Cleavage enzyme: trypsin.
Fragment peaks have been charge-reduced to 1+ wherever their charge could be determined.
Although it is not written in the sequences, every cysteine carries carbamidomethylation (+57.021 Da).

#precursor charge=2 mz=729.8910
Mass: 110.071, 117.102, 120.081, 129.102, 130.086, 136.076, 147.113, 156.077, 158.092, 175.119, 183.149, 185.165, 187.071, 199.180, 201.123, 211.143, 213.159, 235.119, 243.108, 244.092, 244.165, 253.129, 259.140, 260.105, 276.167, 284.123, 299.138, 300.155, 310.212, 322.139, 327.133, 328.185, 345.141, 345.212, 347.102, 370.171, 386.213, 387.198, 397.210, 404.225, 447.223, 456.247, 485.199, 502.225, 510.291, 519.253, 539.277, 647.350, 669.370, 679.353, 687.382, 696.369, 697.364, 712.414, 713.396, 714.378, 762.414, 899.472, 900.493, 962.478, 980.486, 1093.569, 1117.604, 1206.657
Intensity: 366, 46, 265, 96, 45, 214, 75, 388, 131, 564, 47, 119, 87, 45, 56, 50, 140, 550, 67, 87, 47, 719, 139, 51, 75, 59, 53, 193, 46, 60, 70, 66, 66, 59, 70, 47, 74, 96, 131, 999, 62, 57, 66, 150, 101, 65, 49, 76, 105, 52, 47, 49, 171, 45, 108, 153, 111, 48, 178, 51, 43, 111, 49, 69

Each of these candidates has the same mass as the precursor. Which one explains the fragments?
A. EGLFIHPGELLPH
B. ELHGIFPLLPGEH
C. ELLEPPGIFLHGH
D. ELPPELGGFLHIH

Pick A, EGLFIHPGELLPH.

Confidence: secure, 99%
Fragment ions: 253.129 is y2+, 235.119 is y2-H2O+, 156.077 is y1+, 110.071 is imm. H, 120.081 is imm. F, 300.155 is b3+, 697.364 is b6+, 397.210 is internal PGEL, 1093.569 is b10+, 762.414 is y7+, 669.370 is a6+, 510.291 is internal PGELL, 187.071 is b2+, 647.350 is y6-H2O+, 1206.657 is b11+, 447.223 is b4+, 284.123 is internal PGE, 679.353 is b6-H2O+, 962.478 is b9-H2O+, 899.472 is y8+, 980.486 is b9+